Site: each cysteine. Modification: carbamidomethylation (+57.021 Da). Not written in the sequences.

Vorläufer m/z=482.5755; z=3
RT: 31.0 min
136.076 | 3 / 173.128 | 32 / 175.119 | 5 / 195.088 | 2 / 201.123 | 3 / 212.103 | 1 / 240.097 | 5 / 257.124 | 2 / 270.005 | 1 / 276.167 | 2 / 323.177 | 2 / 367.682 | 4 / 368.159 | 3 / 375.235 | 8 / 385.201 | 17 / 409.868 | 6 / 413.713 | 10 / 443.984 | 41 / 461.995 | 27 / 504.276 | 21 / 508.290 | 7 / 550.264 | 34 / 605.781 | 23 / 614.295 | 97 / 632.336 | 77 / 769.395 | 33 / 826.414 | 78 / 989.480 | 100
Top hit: SIQQYGHQEVTR
Conf.: very strong
Modified residues: none | Chemical formula: C61H96N20O21 | Precursor mass error: -0.8 ppm | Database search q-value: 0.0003 | Source protein: Fibronectin (FN1, P02751) | Location: 683-694 | Protein's organism: Homo sapiens | Neutral mass: 1444.705 Da
Fragment annotation:
136.076 | 3 (immonium Y) / 173.128 | 32 (a2) / 175.119 | 5 (y1) / 195.088 | 2 (internal-GH) / 201.123 | 3 (b2) / 212.103 | 1 (?) / 240.097 | 5 (?) / 257.124 | 2 (internal-QQ) / 270.005 | 1 (?) / 276.167 | 2 (y2) / 323.177 | 2 (?) / 367.682 | 4 (?) / 368.159 | 3 (?) / 375.235 | 8 (y3) / 385.201 | 17 (y6++) / 409.868 | 6 (?) / 413.713 | 10 (y7++) / 443.984 | 41 (?) / 461.995 | 27 (?) / 504.276 | 21 (y4) / 508.290 | 7 (?) / 550.264 | 34 (y9-H2O++) / 605.781 | 23 (?) / 614.295 | 97 (y10-H2O++) / 632.336 | 77 (y5) / 769.395 | 33 (y6) / 826.414 | 78 (y7) / 989.480 | 100 (y8)

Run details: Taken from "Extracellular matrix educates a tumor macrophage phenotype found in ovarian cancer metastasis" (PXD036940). Biological source: Homo sapiens. Conditions of this sample: clinical group: ovarian cancer metastasis; extract: ECM enrichment, urea solubilization, trypsin digest. The digesting enzyme was trypsin. Analysis was carried out on Q Exactive.